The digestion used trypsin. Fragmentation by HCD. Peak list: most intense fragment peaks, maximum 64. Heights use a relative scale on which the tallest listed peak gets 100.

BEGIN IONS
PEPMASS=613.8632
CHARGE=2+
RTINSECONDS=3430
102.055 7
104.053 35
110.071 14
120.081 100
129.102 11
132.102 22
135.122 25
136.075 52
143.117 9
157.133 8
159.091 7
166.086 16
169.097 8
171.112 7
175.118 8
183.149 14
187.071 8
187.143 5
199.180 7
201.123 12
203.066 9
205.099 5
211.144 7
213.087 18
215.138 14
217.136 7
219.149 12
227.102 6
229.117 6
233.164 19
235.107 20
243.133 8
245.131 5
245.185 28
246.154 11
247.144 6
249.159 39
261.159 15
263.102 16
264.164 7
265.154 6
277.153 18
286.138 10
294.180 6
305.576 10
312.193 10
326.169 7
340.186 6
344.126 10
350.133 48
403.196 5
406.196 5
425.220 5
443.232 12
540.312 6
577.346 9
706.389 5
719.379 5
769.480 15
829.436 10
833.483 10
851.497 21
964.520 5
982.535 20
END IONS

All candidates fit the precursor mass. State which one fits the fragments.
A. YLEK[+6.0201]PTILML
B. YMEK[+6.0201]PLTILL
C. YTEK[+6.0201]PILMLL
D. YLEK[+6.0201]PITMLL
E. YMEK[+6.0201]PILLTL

Selected: D, YLEK[+6.0201]PITMLL.

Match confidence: 99%
Fragment assignments: y1 (132.10) | y2 (245.19) | b2 (277.15) | b3 (406.20) | b4 (540.31) | b7 (851.50) | b8 (982.54) | b7-H2O (833.48) | b8-H2O (964.52) | a2 (249.16) | int PIT-H2O (294.18) | int PIT (312.19) | int PITM (443.23) | immonium E (102.06) | immonium M (104.05) | immonium Y (136.08)